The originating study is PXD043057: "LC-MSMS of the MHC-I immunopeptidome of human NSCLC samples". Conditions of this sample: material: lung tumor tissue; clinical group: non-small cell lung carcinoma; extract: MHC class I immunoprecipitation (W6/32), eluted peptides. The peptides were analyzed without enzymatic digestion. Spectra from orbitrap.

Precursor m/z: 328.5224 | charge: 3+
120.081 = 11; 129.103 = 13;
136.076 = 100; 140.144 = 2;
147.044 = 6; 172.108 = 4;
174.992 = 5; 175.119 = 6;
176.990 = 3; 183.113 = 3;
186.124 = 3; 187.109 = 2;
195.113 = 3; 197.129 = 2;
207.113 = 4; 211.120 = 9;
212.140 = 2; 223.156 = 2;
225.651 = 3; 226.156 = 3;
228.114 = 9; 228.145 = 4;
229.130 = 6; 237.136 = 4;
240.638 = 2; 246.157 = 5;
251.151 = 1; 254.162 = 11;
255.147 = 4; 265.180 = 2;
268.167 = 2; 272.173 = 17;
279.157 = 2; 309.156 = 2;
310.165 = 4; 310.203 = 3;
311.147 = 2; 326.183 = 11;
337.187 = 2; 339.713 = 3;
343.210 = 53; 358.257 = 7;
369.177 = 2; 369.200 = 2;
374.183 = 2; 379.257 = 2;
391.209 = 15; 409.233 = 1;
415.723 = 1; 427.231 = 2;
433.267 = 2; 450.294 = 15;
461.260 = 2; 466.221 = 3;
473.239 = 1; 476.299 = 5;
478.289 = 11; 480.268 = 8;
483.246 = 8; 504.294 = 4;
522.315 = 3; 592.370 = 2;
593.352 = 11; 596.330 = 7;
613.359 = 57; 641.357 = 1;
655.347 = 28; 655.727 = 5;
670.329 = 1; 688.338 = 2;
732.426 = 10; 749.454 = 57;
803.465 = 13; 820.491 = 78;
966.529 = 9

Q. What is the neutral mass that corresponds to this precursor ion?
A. 982.545 Da, which is the difference m/z − 1.00728 multiplied by 3.

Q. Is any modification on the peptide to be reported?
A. No, none.

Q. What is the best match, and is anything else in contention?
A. {"YARLHPRA": "99%"}

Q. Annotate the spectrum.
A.
136.076: imm. Y
172.108: y3++
207.113: a2+
223.156: internal LH-CO
228.145: y2-H2O+
229.130: y2-NH3+
240.638: y4++
246.157: y2+
251.151: internal LH
254.162: internal PR
326.183: y3-NH3+
343.210: y3+
374.183: b3-NH3+
391.209: b3+
476.299: a4+
478.289: internal ARLH
480.268: y4+
504.294: b4+
593.352: y5+
613.359: a5+
641.357: b5+
732.426: y6-NH3+
749.454: y6+
803.465: y7-NH3+
820.491: y7+

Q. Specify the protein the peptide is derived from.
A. Ubiquitin-ribosomal protein eL40 fusion protein (UBA52, P62987), residues 100 to 107.

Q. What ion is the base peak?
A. The signal at m/z 136.076 corresponds to imm. Y, namely the immonium ion of tyrosine.

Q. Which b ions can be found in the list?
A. b3, b4 and b5.